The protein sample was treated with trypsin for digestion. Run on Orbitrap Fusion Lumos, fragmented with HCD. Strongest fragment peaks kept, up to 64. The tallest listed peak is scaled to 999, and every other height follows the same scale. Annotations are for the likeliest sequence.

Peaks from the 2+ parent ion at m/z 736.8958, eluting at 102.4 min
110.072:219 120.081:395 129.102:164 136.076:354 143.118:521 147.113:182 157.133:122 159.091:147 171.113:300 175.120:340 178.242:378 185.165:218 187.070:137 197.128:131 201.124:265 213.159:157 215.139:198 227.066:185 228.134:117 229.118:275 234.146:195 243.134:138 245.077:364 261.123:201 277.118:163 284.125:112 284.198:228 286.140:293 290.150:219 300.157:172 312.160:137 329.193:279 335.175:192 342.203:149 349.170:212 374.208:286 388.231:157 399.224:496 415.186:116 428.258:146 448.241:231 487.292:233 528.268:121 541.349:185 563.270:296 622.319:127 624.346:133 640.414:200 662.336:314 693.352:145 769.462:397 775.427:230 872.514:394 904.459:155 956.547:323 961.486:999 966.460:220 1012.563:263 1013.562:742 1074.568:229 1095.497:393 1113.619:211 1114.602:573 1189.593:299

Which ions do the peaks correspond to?
147.113 -> y1 | 234.146 -> y2 | 349.170 -> y3 | 448.241 -> y4 | 563.270 -> y5 | 662.336 -> y6 | 775.427 -> y7 | 904.459 -> y8 | 961.486 -> y9 | 1074.568 -> y10 | 1189.593 -> y11 | 171.113 -> b2 | 284.198 -> b3 | 399.224 -> b4 | 129.102 -> y1-H2O | 143.118 -> a2 | 286.140 -> internal-DIG | 300.157 -> internal-IGE | 342.203 -> internal-ILD | 415.186 -> internal-DIGE

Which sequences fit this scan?
GILDIGEIVDVDSK (confidence 99%)
Probably mixed in: LEEHLASGEEIQGEVIEVVK (3+, m/z 736.72): 243.134 -> b2 | 622.319 -> b5 | 872.514 -> y8 | 966.460 -> b9 | 1095.497 -> b10